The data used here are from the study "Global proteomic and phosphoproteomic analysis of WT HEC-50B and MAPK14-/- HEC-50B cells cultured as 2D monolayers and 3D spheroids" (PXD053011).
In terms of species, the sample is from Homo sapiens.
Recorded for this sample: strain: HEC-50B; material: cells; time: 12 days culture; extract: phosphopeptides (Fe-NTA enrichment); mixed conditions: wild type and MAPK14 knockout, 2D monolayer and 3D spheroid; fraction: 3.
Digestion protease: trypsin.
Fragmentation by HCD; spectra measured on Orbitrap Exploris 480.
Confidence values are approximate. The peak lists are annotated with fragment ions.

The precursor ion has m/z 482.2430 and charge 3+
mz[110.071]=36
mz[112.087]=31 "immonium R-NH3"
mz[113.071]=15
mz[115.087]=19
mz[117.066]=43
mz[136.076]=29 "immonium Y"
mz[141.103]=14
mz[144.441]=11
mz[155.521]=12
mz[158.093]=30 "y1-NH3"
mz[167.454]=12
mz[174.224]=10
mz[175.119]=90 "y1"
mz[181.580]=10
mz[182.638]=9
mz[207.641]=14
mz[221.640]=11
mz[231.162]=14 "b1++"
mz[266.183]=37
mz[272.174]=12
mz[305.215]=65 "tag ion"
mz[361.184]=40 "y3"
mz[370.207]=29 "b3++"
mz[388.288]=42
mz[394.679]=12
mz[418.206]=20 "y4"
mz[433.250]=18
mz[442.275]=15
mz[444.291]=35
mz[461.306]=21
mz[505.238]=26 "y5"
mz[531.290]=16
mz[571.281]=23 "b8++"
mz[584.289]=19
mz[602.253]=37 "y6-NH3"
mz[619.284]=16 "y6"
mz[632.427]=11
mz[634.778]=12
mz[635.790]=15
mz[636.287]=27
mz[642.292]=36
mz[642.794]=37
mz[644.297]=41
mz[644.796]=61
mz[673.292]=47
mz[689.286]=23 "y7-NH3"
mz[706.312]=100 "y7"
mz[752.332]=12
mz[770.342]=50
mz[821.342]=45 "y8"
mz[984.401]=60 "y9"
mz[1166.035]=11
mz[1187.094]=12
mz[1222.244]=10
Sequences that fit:
1) [TMTpro]-RYDSNSGGER	near certain
Modifications: a TMTpro tag on the N-terminus
Formula: C52[13C]7H94N18[15N]2O22
Precursor mass error: +3.1 ppm
Cleavages seen: 9 of 9
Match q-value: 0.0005
Order taken from the database: none